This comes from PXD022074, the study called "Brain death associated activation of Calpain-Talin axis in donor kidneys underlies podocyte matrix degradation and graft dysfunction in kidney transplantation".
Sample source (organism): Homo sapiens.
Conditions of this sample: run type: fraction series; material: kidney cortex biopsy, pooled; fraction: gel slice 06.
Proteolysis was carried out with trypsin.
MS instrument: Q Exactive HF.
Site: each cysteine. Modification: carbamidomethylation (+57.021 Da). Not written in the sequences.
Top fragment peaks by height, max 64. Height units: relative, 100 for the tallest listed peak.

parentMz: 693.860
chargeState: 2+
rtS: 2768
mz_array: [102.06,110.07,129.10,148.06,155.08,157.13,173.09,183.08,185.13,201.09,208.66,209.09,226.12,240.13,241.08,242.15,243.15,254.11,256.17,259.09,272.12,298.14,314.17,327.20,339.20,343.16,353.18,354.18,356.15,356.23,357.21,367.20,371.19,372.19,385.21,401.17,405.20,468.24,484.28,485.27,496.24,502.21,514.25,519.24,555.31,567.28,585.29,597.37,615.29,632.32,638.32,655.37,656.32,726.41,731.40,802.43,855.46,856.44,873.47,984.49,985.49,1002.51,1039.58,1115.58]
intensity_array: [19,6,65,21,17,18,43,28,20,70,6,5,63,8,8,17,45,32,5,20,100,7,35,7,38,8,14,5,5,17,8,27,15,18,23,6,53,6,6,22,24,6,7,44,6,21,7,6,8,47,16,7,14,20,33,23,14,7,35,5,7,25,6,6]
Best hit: EAALEAAVLNKEE
Reliability: 0.99
Modifications: none; Calculated monoisotopic mass: 1385.7038 Da; Cleavages seen: 10 of 12; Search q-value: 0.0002; Measured neutral mass: 1385.705 Da; Residues the ladder does not order: E1-A2, K11-E12
Labelled peaks:
b3: 272.12
b2: 201.09
y3: 405.20
y5: 632.32
int. NK: 243.15
y4: 519.24
a2: 173.09
int. ALE: 314.17
y8: 873.47
y6: 731.40
b3-H2O: 254.11
b2-H2O: 183.08
b4-H2O: 367.20
y9: 1002.51
b5-H2O: 496.24
y7: 802.43
b4: 385.21
int. LNKE: 485.27
b6-H2O: 567.28
y1: 148.06
y2-H2O: 259.09
int. AL: 185.13
a1: 102.06
int. NKE: 372.19
int. AL-CO: 157.13
int. LNK: 356.23
int. AAV: 242.15
int. EAAV: 371.19
b7: 656.32
y8-H2O: 855.46
y5-NH3: 615.29
a4: 357.21
int. VLN: 327.20
b5: 514.25
y8-NH3: 856.44
y9-NH3: 985.49
y10: 1115.58
y4-NH3: 502.21
y9-H2O: 984.49
int. AAL: 256.17
int. NKE-H2O: 354.18